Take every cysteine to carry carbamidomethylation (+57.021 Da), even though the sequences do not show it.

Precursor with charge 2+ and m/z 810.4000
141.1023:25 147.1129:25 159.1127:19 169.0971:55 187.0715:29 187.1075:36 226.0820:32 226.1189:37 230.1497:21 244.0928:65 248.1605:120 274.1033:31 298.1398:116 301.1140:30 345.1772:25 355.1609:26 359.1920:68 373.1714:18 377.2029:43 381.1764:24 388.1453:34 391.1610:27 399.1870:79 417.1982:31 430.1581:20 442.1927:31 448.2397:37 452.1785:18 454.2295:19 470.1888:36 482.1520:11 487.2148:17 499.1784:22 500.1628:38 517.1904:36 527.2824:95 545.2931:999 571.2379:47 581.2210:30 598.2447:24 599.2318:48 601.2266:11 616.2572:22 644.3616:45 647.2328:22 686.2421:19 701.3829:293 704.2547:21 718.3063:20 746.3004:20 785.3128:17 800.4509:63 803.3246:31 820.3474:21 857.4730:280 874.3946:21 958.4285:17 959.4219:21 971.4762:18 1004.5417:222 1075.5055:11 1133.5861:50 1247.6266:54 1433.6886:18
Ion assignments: 147.1129 y1, 159.1127 a2, 169.0971 b2-H2O, 187.0715 int GE, 187.1075 b2, 226.0820 int EN-H2O, 226.1189 b3-H2O, 230.1497 y2-H2O, 244.0928 int EN, 248.1605 y2, 274.1033 int SGE, 298.1398 int PAE, 301.1140 int GEN, 345.1772 a4, 355.1609 b4-H2O, 359.1920 y3-H2O, 373.1714 b4, 377.2029 y3, 388.1453 int SGEN, 391.1610 int NEF, 399.1870 int PAET, 430.1581 int GENE, 448.2397 y4, 470.1888 b5-NH3, 487.2148 b5, 527.2824 y5-H2O, 545.2931 y5, 598.2447 b6-H2O, 599.2318 b6-NH3, 616.2572 b6, 644.3616 y6, 701.3829 y7, 746.3004 b7-NH3, 800.4509 y8, 803.3246 b8-NH3, 820.3474 b8, 857.4730 y9, 958.4285 b10-H2O, 1004.5417 y10, 1075.5055 b11, 1133.5861 y11, 1247.6266 y12, 1433.6886 y14
Peptide: VSGENEFGVGVPAETK, 99%
Modifications: none | Elemental formula: C70H110N18O26 | Calculated monoisotopic mass: 1618.7839 Da | Cleavages seen: 13 of 15 | Species: Mus musculus | Order not fixed by the main ion series: V1-S2, G3-E4

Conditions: Species sampled: Mus musculus. Conditions of this sample: material: soleus muscle fiber sarcoplasm, laser-microdissected; extract: tryptic digest. Enzyme used for proteolysis: trypsin. Instrument of acquisition: Q Exactive.